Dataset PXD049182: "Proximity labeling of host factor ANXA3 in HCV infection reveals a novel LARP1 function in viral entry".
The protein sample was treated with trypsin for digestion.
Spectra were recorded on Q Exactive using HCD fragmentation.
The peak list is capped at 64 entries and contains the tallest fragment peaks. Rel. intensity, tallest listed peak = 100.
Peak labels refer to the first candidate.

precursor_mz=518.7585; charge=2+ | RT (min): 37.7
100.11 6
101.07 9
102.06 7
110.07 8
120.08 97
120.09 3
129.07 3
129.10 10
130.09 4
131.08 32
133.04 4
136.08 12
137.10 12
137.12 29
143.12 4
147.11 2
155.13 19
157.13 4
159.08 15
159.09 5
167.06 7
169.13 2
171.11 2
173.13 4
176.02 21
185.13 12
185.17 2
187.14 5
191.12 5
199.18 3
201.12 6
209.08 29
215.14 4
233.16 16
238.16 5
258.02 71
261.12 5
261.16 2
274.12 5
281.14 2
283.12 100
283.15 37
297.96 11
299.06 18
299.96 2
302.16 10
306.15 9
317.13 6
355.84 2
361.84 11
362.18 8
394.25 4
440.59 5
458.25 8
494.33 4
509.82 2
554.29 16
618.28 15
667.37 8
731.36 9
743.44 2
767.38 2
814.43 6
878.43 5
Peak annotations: 120.08 [immonium F]; 131.08 [a_2]; 137.12 [y_1-18]; 155.13 [y_1]; 554.29 [y_5-64]; 618.28 [y_5]; 159.08 [b_2]; 302.16 [y_2]; 306.15 [b_3]; 731.36 [y_6]; 667.37 [y_6-64]; 458.25 [y_4]; 814.43 [y_7-64]; 317.13 [int C[+57.0215]GV]; 238.16 [y_2-64]; 878.43 [y_7]; 394.25 [y_4-64]; 133.04 [immonium C(cam)]
Putative peptide: SAFLC[+57.0215]GVM[+15.9949]K[+8.0142], probability 0.80; alternatively anything else, probability 0.20